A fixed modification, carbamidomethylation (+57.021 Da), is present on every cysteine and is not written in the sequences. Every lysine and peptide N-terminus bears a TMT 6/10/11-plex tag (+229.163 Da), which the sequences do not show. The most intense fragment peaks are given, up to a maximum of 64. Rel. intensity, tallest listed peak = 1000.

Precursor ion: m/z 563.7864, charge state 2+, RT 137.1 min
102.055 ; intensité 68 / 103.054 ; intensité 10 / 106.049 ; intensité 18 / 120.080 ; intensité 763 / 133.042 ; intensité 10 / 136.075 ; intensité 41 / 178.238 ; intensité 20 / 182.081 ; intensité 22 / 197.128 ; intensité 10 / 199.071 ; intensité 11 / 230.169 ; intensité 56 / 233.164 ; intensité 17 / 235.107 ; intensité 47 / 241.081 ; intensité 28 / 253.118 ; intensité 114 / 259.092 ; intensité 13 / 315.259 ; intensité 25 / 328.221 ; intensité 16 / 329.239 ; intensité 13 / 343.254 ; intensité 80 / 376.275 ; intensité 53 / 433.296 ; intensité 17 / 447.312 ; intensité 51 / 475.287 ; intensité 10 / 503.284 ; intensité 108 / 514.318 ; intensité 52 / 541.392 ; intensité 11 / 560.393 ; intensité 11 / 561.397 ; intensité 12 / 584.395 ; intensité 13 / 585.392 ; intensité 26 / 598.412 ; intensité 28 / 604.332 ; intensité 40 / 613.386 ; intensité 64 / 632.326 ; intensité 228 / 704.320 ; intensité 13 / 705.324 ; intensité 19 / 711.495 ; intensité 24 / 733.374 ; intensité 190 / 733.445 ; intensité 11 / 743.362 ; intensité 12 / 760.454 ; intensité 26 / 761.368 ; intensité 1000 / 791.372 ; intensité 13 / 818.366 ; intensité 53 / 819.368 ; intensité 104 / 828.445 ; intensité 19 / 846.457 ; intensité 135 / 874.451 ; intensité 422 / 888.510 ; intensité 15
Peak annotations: {"106.05": "y1+ +S", "253.12": "y2+ +F", "343.25": "b1+ +I", "503.28": "b2+ +C", "632.33": "b3+ +E", "761.37": "b4+ +E", "874.45": "b5+ +L", "235.11": "y2-H2O+", "743.36": "b4-H2O+", "315.26": "a1+", "475.29": "a2+", "604.33": "a3+", "733.37": "a4+", "846.46": "a5+", "241.08": "int. EE-H2O", "259.09": "int. EE", "102.06": "imm. E", "120.08": "imm. F", "133.04": "imm. C(cam)", "230.17": "tag ion"}
Best match: ICEELFS (confidence 99%)
PTMs: only the fixed ones | Elemental formula: C47[13C]4H80N9[15N]O16S | Precursor error: +0.3 ppm | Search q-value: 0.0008 | Protein's organism: Felis catus | Order taken from the database: none

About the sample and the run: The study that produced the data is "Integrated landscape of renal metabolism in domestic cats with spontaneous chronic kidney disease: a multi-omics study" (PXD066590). Taxonomy: Felis catus. The sample: material: kidney cortex. Protease: trypsin. Data were collected on Orbitrap Fusion Lumos.